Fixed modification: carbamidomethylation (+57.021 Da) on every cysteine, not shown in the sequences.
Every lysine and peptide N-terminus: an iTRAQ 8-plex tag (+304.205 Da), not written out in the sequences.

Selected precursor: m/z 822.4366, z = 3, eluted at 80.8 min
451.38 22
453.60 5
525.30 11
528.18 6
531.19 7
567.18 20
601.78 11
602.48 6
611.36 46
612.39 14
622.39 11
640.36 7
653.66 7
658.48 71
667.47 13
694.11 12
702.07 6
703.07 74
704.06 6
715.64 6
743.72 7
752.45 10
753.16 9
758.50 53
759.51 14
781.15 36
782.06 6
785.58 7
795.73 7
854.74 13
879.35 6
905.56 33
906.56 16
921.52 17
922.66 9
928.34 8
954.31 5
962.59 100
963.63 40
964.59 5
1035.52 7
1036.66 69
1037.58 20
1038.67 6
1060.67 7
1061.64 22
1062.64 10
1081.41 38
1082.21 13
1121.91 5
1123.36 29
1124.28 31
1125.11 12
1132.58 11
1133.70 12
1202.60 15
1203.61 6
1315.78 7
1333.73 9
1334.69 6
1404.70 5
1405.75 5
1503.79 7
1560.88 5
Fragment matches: y_1 (451.38), b_8 2+ or y_7 2+ (567.18), b_9-H2O 2+ (601.78), y_2 (611.36), y_2 iso1 (612.39), b_3 (622.39), b_11-H2O 2+ (694.11), b_11 2+ (703.07), y_10 2+ (715.64), b_12 2+ (752.45), y_3 (758.50), y_3 iso1 (759.51), b_13 2+ (781.15), b_14 2+ (854.74), y_4 (905.56), y_4 iso1 (906.56), b_6 (921.52), b_15 2+ (928.34), y_5 (962.59), y_5 iso1 (963.63), b_7 (1036.66), b_7 iso1 (1037.58), y_6 (1061.64), y_6 iso1 (1062.64), y_7 (1132.58), b_8 (1133.70), b_9-H2O (1202.60), b_9-H2O iso1 (1203.61), b_10 (1333.73), b_10 iso1 (1334.69), b_11 (1404.70), b_11 iso1 (1405.75), b_12 (1503.79), b_13 (1560.88)
Likeliest peptide: M[Oxidation]GIGELDPSIAVGFFCK
Est. probability: 0.99
Precursor mass error: -3.1 ppm
Matched intensity: 68%
Measured neutral mass: 2464.288 Da

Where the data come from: The analysed material came from Rattus rattus. Recorded for this sample: material: INS-1E insulinoma cells; strain: INS-1E. Digestion protease: trypsin. The instrument in this experiment was LTQ Orbitrap Velos; ions were fragmented by CID. Fragment tolerance: 0.5 m/z.